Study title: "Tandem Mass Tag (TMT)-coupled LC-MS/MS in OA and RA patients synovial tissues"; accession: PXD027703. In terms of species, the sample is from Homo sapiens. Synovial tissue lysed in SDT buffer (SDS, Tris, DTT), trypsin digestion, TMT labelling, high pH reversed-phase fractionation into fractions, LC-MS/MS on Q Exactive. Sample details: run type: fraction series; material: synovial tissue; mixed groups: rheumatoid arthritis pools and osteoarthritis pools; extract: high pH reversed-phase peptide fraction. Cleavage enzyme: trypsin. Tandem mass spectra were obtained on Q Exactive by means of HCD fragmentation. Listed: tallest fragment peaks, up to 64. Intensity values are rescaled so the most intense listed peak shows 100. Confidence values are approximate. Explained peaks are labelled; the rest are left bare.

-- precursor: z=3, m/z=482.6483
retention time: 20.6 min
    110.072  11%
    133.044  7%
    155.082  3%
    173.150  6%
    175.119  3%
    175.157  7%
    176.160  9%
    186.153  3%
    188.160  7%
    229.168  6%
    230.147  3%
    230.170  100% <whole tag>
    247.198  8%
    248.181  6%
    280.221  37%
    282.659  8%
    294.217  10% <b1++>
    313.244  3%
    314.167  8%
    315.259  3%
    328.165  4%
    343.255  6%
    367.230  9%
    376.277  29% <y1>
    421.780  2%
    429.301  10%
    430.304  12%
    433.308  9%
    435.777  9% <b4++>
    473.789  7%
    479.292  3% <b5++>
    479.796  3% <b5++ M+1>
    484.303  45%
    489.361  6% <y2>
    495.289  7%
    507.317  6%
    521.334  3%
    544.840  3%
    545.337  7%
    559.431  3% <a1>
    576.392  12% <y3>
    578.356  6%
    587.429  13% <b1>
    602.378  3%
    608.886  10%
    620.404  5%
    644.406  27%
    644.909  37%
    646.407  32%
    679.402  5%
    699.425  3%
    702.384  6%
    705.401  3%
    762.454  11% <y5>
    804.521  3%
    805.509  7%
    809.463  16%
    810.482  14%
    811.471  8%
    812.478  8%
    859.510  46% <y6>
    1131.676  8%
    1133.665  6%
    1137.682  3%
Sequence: [TMT6plex]-K[TMT6plex]PGESLK[TMT6plex] (very high)
Elemental formula: C57[13C]12H119N12[15N]3O17
Monoisotopic mass: 1444.9222 Da
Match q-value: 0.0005
From protein: Immunoglobulin heavy variable 5-51 (IGHV5-51, A0A0C4DH38)